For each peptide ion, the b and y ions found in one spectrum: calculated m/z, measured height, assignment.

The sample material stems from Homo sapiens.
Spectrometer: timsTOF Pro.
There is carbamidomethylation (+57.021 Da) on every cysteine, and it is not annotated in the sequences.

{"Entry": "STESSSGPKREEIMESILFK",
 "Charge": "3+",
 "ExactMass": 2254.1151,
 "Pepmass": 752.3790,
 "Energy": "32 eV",
 "masses": [294.18, 318.13, 405.16, 407.27, 607.38, 636.25, 638.29, 694.84, 736.42, 760.36, 810.44, 838.96, 861.39, 867.46, 882.47, 924.94, 925.99, 969.50, 980.55, 981.48, 1017.50, 1034.03, 1084.55],
 "heights": [10, 46, 87, 54, 100, 70, 70, 53, 41, 81, 61, 55, 88, 69, 66, 73, 70, 45, 43, 89, 62, 46, 48],
 "label": ["y2", "b3", "b4", "y3", "y5", "b7", "b12^2", "b13^2", "y6", "b14^2", "y13^2", "y14^2", "b9", "y7", "y15^2", "b17^2", "y16^2", "y17^2", "y8", "b18^2", "b10", "y18^2", "y19^2"]}

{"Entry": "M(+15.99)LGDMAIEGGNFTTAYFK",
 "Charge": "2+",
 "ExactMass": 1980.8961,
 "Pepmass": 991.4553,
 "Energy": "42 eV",
 "masses": [261.13, 294.18, 318.15, 433.18, 457.24, 528.28, 564.22, 629.33, 635.25, 730.38, 748.34, 877.38, 877.45, 934.40, 991.42, 991.49, 1048.51, 1105.47, 1105.53, 1234.57, 1252.53, 1347.66, 1418.70, 1549.74],
 "heights": [46, 64, 44, 100, 55, 41, 60, 29, 51, 34, 47, 36, 39, 37, 31, 48, 37, 58, 43, 66, 15, 23, 23, 15],
 "label": ["b2", "y2", "b3", "b4", "y3", "y4", "b5", "y5", "b6", "y6", "b7", "b8", "y7", "b9", "b10", "y8", "y9", "b11", "y10", "y11", "b12", "y12", "y13", "y14"]}

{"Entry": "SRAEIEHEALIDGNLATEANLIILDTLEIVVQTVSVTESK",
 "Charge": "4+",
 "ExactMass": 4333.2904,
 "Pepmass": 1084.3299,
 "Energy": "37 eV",
 "masses": [464.24, 557.30, 650.34, 682.84, 686.35, 749.40, 768.38, 850.45, 860.44, 975.48, 978.51, 1011.00, 1289.73, 1418.77],
 "heights": [97, 69, 60, 33, 35, 9, 54, 55, 80, 100, 43, 58, 40, 33],
 "label": ["y4", "b5", "y6", "b12^2", "b6", "y7", "b14^2", "y8", "b16^2", "b18^2", "y9", "b19^2", "y12", "y13"]}

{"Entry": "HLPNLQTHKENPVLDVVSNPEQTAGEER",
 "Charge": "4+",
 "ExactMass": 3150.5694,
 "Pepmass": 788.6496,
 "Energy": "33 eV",
 "masses": [251.15, 304.16, 490.23, 508.74, 561.26, 662.31, 703.39, 754.90, 790.37, 868.96, 918.49, 1016.46, 1130.51, 1217.54],
 "heights": [86, 59, 31, 89, 36, 59, 100, 46, 40, 58, 52, 35, 22, 39],
 "label": ["b2", "y2", "y4", "y9^2", "y5", "y6", "b6", "b13^2", "y7", "b15^2", "b16^2", "y9", "y10", "y11"]}